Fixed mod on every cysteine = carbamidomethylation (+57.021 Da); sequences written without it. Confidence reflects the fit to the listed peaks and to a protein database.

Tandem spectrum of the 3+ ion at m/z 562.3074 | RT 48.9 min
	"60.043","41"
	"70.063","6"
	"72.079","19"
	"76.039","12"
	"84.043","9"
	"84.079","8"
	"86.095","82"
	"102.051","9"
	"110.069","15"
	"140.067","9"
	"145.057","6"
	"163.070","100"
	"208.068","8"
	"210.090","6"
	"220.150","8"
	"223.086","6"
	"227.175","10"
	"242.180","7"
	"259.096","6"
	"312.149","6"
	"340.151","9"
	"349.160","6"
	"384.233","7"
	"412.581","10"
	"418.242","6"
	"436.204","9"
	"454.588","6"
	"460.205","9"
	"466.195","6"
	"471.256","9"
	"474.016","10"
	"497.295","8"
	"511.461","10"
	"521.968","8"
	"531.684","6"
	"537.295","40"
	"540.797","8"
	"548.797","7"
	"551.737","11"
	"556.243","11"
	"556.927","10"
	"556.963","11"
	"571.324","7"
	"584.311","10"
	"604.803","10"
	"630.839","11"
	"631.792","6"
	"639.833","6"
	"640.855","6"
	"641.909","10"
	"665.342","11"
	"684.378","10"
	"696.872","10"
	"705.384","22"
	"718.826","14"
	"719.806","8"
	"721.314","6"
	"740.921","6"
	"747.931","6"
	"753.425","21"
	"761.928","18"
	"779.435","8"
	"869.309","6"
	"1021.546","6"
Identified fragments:
60.043	imm(S)
70.063	imm(P)
72.079	imm(V)
76.039	y1
84.043	imm(E-H2O)
84.079	imm(K-NH3)
86.095	imm(L/I)
145.057	y2-H2O
163.070	y2
259.096	b2
340.151	b3-H2O
548.797	b9^2+
584.311	b10^2+
640.855	b11^2+
696.872	b12-NH3^2+
705.384	b12^2+
753.425	b13-NH3^2+
761.928	b13^2+
Peptide matches:
1. EEVKKPDVK(+43.01)AIEISG | 0.55
2. EEVK(+43.01)KPDVKAIEISG | 0.20
3. EEVKK(+43.01)PDVKAIEISG | 0.10
Localization is not certain.

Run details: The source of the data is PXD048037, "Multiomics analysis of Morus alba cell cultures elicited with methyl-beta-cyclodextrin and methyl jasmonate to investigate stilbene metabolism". The sample was sourced from Morus alba. Recorded for this sample: material: suspension culture cells; extract: total protein, phenol extraction, tryptic digest. The peptides come from proteins digested with trypsin. Instrument: 6550 iFunnel Q-TOF LC/MS; fragmentation: CID.